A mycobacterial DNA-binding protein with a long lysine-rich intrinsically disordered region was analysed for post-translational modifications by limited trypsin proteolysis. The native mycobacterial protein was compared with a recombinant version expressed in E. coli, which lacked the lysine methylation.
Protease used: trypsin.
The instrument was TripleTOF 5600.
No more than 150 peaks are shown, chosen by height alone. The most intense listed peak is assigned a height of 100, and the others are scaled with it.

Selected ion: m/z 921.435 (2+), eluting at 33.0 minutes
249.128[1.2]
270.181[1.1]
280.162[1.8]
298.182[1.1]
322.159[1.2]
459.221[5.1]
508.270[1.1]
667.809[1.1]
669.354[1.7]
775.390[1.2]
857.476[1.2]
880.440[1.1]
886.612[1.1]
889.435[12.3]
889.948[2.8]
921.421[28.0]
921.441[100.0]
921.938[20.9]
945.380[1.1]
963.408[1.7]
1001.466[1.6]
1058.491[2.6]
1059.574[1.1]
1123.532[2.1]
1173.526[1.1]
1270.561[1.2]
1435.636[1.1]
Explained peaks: 921.44 [prec++], 921.94 [prec++ iso1], 889.44 [prec-CH4SO++], 459.22 [y3], 1058.49 [y9], 1123.53 [y10-CH4SO], 280.16 [a3], 669.35 [y5], 1001.47 [y8], 322.16 [y2], 1270.56 [b12], 508.27 [b5], 667.81 [y11++], 1173.53 [b11], 1435.64 [y12]
ID: (pyro)-QVPVTFEGGQM(ox)PIHM(ox)R (probable)
Modified residues: cyclisation to pyroglutamate on the N-terminus, oxidation on M11 and oxidation on M15 | Calculated monoisotopic mass: 1840.8600 Da | Explained intensity: 78% | Backbone bonds with an ion: 8 of 15 | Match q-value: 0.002 | Protein match: Large ribosomal subunit protein uL15 (rplO, P9WHD7) | Location: 44-59 | Neutral mass: 1840.855 Da | Order not shown by the fragments: Q1-V4, F6-E7, G9-M11, M15-R16